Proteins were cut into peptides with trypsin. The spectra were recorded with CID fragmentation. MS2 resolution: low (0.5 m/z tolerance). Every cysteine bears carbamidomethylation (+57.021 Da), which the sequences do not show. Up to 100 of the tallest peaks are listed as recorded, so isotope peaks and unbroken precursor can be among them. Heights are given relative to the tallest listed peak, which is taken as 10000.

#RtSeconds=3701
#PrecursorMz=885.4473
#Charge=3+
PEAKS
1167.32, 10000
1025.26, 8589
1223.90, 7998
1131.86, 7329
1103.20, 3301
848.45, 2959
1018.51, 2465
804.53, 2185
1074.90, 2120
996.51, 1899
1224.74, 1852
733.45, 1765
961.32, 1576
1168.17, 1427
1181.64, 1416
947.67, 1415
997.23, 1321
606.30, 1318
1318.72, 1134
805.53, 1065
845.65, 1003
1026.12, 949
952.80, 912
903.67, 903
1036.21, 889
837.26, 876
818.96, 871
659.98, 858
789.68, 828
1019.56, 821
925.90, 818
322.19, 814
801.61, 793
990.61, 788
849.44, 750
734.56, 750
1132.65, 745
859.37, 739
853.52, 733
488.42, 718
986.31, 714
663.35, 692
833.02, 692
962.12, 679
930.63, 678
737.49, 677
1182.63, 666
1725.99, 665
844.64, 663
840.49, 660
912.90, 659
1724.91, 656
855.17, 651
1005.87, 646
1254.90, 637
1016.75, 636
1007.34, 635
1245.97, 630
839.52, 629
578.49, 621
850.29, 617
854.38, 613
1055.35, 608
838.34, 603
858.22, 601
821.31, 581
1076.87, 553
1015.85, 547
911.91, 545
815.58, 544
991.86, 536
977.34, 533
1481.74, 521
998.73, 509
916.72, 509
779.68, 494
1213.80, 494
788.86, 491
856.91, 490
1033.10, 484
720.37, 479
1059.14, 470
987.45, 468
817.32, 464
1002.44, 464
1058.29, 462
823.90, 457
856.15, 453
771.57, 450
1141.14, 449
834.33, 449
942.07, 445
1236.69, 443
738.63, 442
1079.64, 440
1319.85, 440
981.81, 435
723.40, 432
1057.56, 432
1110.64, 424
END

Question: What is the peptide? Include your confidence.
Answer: AHLAGGVGPAVGWYHYAVSTGDEALR
Assignment confidence: firm

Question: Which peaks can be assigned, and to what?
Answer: 322.19 (b3) | 488.42 (y4) | 606.30 (b7) | 659.98 (y12(2+) or b14-18(2+)) | 663.35 (b8) | 737.49 (b15(2+)) | 818.96 (b16(2+)) | 845.65 (b17-18(2+)) | 848.45 (y8) | 849.44 (y8+i) | 930.63 (b11) | 947.67 (b19(2+)) | 996.51 (y18(2+)) | 1018.51 (y10) | 1019.56 (y10+i) | 1025.26 (y19(2+)) | 1103.20 (y21(2+)) | 1131.86 (y22(2+)) | 1167.32 (y23(2+)) | 1181.64 (y11) | 1182.63 (y11+i) | 1223.90 (y24(2+)) | 1318.72 (y12) | 1319.85 (y12+i) | 1481.74 (y13) | 1724.91 (y15) | 1725.99 (y15+i)